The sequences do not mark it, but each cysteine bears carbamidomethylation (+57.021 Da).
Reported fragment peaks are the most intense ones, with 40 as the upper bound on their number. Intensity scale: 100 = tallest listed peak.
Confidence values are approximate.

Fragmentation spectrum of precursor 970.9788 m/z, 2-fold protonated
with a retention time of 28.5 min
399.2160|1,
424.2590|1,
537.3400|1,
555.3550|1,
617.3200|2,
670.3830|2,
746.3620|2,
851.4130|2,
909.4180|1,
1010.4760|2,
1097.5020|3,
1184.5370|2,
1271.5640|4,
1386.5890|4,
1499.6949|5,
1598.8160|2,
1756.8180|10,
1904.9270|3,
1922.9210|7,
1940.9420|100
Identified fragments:
399.2160,y(3)
617.3200,y(5)
746.3620,y(6)
909.4180,y(7)
1010.4760,y(8)
1097.5020,y(9)
1184.5370,y(10)
1271.5640,y(11)
1386.5890,y(12)
1499.6949,y(13)
1756.8180,y(16)
555.3550,b(6)
670.3830,b(7)
424.2590,b(5)-H2O
537.3400,b(6)-H2O
1940.9420,parent
Proposed peptide: ALGTVLDSSSTYEAFSHR, 99%
Calculated monoisotopic mass: 1939.9276 Da
Precursor mass error: +8.0 ppm
Matched intensity: 91%
Bonds covered: 11 of 17
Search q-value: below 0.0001
Order taken from the database: A1-L2, G3-V5, A14-F15, S16-R18

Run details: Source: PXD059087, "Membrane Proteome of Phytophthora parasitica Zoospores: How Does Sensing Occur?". The sample comes from Phytophthora nicotianae. Conditions of this sample: material: zoospore flagella membrane fraction; time: zoospore stage; medium: V8 liquid medium, then 2% water agar for 7 days, zoospores released in water; extract: membrane-enriched (Mem-PER), SDS-PAGE gel band in-gel tryptic digest. Cleaved with trypsin. Acquisition was done on timsTOF Pro.